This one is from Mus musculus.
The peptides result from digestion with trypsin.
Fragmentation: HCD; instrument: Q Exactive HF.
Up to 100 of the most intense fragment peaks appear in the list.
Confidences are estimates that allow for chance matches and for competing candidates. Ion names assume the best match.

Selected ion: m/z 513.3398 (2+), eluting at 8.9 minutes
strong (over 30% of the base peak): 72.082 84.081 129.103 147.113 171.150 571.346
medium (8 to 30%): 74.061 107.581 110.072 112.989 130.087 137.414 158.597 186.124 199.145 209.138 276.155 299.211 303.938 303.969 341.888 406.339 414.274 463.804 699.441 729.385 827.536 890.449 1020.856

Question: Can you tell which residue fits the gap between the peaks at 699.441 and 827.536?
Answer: The two peaks differ by 128.095; this matches lysine (K), residue mass 128.095.

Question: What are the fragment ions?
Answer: immonium V = 72.082, immonium K-NH3 = 84.081, y1-H2O = 129.103, y1-NH3 = 130.087, y1 = 147.113, a2 = 171.150, b2 = 199.145, y2 = 276.155, y7²⁺ = 414.274, y8²⁺ = 463.804, y5 = 571.346, y6 = 699.441, y7 = 827.536

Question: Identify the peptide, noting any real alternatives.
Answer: VVKKPVVEK
Confidence: 0.99

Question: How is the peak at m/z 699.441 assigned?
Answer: That peak, m/z 699.441, is y6: the last 6 residues (KPVVEK), charge 1+.

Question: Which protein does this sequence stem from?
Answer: Titin (Ttn, A2ASS6), residues 10066 to 10074.

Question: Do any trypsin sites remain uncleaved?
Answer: 1, on the C-terminal side of K3.

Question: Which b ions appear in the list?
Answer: b2.